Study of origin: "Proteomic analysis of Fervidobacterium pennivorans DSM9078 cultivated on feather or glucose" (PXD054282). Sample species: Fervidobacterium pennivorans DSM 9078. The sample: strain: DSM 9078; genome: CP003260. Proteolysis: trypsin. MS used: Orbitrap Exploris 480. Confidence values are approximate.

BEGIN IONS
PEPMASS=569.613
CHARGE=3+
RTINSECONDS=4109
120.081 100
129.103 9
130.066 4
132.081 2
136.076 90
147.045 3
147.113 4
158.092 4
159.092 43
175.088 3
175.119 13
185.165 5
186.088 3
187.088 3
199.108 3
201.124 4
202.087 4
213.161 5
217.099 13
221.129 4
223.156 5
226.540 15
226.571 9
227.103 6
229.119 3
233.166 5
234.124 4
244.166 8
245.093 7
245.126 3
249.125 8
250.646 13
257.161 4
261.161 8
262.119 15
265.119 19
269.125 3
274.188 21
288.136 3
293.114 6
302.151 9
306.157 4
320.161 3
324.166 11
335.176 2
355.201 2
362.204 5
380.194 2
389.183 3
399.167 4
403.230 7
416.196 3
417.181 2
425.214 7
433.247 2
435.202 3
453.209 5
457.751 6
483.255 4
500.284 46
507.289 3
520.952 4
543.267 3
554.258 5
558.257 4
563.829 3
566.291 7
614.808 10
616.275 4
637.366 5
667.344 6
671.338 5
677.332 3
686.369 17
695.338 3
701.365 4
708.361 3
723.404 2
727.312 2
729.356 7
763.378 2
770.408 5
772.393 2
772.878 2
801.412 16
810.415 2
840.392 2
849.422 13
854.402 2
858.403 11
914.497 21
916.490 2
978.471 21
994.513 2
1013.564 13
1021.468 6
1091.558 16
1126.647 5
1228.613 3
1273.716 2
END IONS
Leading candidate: YESVHLEYWPEVR
ID confidence: 99%
Monoisotopic mass: 1705.8100 Da; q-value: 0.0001; Protein match: Isoleucine--tRNA ligase (ileS, Q9XDB4); Organism: Fervidobacterium pennivorans
Ion assignments: 175.119 y1, 274.188 y2, 403.230 y3, 500.284 y4, 250.646 y4²⁺, 686.369 y5, 849.422 y6, 425.214 y6²⁺, 978.471 y7, 1091.558 y8, 1228.613 y9, 614.808 y9²⁺, 772.393 y12²⁺, 293.114 b2, 616.275 b5, 729.356 b6, 858.403 b7, 1021.468 b8, 158.092 y1-NH3, 257.161 y2-NH3, 483.255 y4-NH3, 335.176 y5-NH3²⁺, 763.378 y12-H2O²⁺, 840.392 b7-H2O, 265.119 a2, 701.365 a6, 199.108 int(PE-CO), 201.124 int(EV-CO), 227.103 int(PE), 229.119 int(EV), 306.157 int(SVH-H2O), 324.166 int(SVH), 380.194 int(HLE), 453.209 int(ESVH), 136.076 imm(Y), 159.092 imm(W)
Further peaks fit a co-eluting peptide: FNATFLVIDADKQPK (3+), giving 147.113 y1, 244.166 y2, 262.119 b2, 801.412 y7, 914.497 y8, 1013.564 y9, 1126.647 y10, 1273.716 y11